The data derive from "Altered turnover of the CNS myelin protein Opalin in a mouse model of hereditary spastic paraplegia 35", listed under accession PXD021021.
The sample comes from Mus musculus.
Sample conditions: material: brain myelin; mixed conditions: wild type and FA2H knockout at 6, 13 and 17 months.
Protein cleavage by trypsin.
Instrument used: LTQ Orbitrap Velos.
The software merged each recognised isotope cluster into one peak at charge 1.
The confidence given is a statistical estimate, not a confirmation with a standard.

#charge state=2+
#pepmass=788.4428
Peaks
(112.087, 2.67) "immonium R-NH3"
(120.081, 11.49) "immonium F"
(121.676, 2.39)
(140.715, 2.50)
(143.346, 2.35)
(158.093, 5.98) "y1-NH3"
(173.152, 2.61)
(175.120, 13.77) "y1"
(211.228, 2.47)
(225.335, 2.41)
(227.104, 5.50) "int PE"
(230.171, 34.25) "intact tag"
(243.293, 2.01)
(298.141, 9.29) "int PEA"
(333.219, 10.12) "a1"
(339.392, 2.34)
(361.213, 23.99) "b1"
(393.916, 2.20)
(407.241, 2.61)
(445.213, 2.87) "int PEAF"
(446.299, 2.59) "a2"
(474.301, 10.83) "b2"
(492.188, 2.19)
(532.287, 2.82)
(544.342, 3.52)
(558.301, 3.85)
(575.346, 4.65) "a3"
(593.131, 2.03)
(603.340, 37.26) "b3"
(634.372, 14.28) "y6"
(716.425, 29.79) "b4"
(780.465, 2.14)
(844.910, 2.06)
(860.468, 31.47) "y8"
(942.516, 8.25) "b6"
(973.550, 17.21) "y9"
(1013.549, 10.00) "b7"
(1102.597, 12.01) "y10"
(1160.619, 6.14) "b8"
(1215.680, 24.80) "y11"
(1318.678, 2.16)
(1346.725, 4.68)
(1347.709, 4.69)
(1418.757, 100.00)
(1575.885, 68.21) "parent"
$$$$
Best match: (+229.16)-MLELPEAFLAGR
P(correct): 0.99
Elemental formula: C69[13C]4H119N16[15N]O19S | Monoisotopic mass: 1574.8693 Da | Protein: Aromatic-L-amino-acid decarboxylase (Ddc, O88533) | Position in protein: 125-136 | Organism: Mus musculus | Order not shown by the fragments: P5-E6, L9-G11